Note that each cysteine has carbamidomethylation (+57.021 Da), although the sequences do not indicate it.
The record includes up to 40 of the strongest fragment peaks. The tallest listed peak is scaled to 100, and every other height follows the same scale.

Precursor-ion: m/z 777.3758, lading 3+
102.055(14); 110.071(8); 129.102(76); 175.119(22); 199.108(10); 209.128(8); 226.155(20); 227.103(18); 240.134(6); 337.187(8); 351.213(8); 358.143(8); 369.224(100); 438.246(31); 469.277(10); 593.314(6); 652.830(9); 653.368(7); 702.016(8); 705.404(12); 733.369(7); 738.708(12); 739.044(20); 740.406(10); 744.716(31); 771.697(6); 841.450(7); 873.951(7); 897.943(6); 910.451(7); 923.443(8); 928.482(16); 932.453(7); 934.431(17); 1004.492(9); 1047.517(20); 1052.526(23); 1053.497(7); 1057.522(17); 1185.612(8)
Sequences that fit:
* KPEMFETAIKESTSSKS(+79.97)PPR: 95%
Modifications: phosphorylation on S17
Calculated monoisotopic mass: 2329.1025 Da
Error: +1.3 ppm
Cleavages seen: 7 of 19
Taxon: Homo sapiens
Measured neutral mass: 2329.106 Da
Residues the ladder does not order: K1-P2, E3-A8, K10-E11, S12-K16
Explained peaks: 102.055 Imm-E; 175.119 y1; 199.108 internal-PE-CO; 209.128 b2-NH3; 226.155 b2; 227.103 internal-PE; 337.187 b3-H2O; 351.213 y3-H2O; 358.143 internal-PEM; 369.224 y3; 438.246 y4-H3PO4; 593.314 y11-H3PO4^2+; 652.830 b11^2+; 653.368 y6-H3PO4; 740.406 y7-H3PO4; 744.716 p-H3PO4^3+; 771.697 p-NH3^3+; 841.450 y8-H3PO4; 873.951 y16-H3PO4^2+; 897.943 b16^2+; 928.482 y9-H3PO4; 932.453 b17-H3PO4^2+; 934.431 b8; 1047.517 b9; 1052.526 y19-H3PO4^2+; 1057.522 y10-H3PO4; 1185.612 y11-H3PO4

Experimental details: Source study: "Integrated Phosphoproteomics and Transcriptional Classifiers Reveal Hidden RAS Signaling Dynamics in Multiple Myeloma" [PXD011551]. The sample analysed here came from Homo sapiens. Conditions of this sample: health: multiple myeloma; strain: AMO-1; extract: phosphopeptide enrichment (Fe3+-IMAC). The peptides come from proteins digested with trypsin. These are HCD spectra acquired on Q Exactive Plus.